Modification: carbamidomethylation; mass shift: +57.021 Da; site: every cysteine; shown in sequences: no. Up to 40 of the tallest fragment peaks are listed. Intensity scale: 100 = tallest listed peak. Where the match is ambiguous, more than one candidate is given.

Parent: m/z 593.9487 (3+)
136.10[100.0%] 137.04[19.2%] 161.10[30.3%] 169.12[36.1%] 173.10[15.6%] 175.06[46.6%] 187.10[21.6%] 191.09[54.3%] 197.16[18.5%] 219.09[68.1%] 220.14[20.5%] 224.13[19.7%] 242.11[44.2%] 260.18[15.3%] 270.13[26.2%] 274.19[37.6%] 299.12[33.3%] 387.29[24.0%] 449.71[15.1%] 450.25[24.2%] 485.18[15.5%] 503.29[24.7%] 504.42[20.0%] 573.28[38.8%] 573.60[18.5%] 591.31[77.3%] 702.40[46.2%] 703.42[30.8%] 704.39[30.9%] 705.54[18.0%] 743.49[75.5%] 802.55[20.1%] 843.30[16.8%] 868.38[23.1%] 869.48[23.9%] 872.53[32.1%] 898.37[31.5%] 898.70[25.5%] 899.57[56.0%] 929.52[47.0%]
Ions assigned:
175.06 y(1)
591.31 y(5)
704.39 y(6)
270.13 b(3)
242.11 a(3)
136.10 imm(Y)
705.54 y(6) 13C
Peptide call: PGDAEETAAAYISSIER
Posterior probability: 80%
Observed mass: 1778.824 Da

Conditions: Organism of origin: Prymnesium parvum. Sample details: strain: 12B1; material: lyophilized cell pellet; extract: tryptic peptides (urea/SDS lysate). Protease used: trypsin. MS/MS on Orbitrap Fusion, fragmentation by HCD. Low-resolution MS/MS; allow 0.5 m/z on fragment masses.